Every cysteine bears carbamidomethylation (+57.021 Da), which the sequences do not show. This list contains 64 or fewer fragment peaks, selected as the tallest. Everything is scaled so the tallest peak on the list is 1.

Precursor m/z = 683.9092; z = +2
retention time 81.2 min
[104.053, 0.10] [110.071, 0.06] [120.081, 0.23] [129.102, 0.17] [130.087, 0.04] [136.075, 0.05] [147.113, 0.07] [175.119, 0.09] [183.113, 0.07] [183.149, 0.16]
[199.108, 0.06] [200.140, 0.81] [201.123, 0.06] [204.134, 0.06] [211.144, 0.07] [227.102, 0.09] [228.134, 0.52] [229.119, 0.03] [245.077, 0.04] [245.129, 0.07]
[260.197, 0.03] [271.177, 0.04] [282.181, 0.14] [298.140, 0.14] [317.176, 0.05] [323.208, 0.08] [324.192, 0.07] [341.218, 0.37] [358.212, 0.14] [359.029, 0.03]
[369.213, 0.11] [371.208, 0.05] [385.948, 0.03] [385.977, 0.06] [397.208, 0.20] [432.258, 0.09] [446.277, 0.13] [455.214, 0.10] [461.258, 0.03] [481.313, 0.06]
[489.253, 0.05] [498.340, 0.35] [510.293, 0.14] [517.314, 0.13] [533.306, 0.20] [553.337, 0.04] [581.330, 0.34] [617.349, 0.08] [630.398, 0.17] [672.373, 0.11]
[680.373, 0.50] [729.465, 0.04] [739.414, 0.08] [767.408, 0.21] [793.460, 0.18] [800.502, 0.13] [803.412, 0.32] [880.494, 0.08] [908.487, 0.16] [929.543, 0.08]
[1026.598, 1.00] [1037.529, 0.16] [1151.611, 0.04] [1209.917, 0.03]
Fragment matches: 1026.598 [y9], 200.140 [a2], 228.134 [b2], 341.218 [b3], 581.330 [PEAVLA internal], 397.208 [PEAV internal], 129.102 [y1-H2O], 630.398 [y5], 510.293 [PEAVL internal], 298.140 [PEA internal], 800.502 [y7], 446.277 [y3], 517.314 [y4], 929.543 [y8], 323.208 [b3-H2O], 324.192 [b3-NH3], 147.113 [y1], 371.208 [LAW internal], 130.087 [y1-NH3], 729.465 [y6], 260.197 [y2]
Assignment: NLIPEAVLAWIK
ID confidence: high
Mass error: +1.3 ppm
Bond coverage: 10 of 11
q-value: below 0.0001
Protein match: V-type ATP synthase subunit E (atpE, A0A0B7GQ60)
Precursor neutral mass: 1365.804 Da

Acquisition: Recorded for this sample: organism: Treponema phagedenis; material: cell pellet. Enzyme: trypsin. Instrument | Q Exactive.